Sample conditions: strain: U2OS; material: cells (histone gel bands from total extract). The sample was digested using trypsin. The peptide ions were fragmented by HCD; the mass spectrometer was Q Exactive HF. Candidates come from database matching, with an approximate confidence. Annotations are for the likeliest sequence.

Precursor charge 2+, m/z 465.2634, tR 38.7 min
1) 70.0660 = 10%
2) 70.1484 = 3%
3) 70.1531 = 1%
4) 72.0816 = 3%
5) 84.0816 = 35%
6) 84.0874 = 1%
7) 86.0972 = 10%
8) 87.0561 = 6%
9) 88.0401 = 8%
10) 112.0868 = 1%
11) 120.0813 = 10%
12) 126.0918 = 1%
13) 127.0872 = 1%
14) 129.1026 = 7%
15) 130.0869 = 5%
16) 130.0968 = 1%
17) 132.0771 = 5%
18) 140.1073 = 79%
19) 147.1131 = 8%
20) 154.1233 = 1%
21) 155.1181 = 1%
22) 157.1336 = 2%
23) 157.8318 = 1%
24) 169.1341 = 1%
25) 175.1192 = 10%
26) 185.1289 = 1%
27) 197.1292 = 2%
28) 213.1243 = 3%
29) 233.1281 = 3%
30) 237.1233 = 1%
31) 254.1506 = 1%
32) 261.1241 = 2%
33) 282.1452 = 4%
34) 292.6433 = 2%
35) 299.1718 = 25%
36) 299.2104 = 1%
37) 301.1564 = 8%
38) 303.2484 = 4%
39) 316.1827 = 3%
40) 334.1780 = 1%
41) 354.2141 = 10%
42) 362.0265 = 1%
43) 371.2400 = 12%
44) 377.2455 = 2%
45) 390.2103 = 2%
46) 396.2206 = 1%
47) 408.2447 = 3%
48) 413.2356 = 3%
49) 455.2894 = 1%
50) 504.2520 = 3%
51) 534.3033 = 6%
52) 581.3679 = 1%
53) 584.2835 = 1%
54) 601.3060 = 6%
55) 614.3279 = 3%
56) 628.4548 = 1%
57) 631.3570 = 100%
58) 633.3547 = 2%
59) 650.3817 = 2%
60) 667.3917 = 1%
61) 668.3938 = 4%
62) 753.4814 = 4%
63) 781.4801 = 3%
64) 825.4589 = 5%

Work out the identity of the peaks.
y1: 175.1192
y3: 371.2400
y4: 534.3033
y5: 631.3570
y5²⁺: 316.1827
y6²⁺: 408.2447
b2: 299.1718
b3: 396.2206
y3-NH3: 354.2141
y5-NH3: 614.3279
b2-NH3: 282.1452
a1: 87.0561
int. PV-CO: 169.1341
int. PV: 197.1292
int. PY-CO: 233.1281
int. PY: 261.1241
imm P: 70.0660
imm V: 72.0816
imm R-NH3: 112.0868

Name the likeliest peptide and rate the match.
  NK[Propionyl]PYPVR, probability 90%

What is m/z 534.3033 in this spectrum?
Peak m/z 534.3033 -> y4: the last 4 residues (YPVR), charge 1+.

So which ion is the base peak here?
Identity of m/z 631.3570: y5 - the last 5 residues (PYPVR), charge 1+.

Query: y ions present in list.
y1, y3, y4, y5 and y6.

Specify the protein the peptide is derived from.
Protein ERGIC-53 (LMAN1, P49257), residues 196 to 202.